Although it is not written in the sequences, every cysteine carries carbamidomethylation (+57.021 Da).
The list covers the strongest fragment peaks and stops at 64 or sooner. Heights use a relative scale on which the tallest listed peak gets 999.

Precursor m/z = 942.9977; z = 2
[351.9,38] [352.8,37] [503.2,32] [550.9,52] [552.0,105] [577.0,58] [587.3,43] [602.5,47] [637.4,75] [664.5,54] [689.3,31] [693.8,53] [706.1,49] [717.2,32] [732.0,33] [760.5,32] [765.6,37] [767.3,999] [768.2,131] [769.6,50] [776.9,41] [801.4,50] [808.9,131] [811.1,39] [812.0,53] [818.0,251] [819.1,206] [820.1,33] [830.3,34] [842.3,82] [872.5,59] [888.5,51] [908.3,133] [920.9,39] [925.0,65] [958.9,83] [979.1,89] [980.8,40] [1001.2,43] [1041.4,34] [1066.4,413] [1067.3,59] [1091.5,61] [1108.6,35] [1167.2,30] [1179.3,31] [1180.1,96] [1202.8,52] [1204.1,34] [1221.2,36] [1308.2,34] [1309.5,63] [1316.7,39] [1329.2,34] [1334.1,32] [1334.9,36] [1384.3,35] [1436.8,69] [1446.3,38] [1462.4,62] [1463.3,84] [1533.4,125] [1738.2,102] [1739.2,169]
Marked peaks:
mz,ion
767.3,y13++
1066.4,y9+
818.0,y14++
908.3,y7+
808.9,y14-H2O++
1533.4,y13+
979.1,y8+
1462.4,b13+
1067.3,y9+ M+1
577.0,b5+
550.9,y4+
706.1,b6+
351.9,b3+
1221.2,b11+
Best hit: SYTPQEISAMILQYLK 99%
Chemical formula: C86H137N19O26S; Theoretical neutral mass: 1883.9703 Da; Precursor error: +5.6 ppm; Explained intensity: 47%; Cleavages seen: 10 of 15; Species: Trichococcus patagoniensis; Observed mass: 1883.981 Da

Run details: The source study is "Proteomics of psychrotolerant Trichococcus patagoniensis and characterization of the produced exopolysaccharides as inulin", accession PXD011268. The sample material stems from Trichococcus patagoniensis. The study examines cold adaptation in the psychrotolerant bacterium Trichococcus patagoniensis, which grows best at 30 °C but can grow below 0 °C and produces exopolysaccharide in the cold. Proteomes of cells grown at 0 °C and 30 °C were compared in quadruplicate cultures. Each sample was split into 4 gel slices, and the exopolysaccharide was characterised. Digestion protease: trypsin. Fragmentation was carried out by CID, with LTQ Orbitrap as the instrument. Fragments were measured at unit resolution, so match them within 0.5 m/z.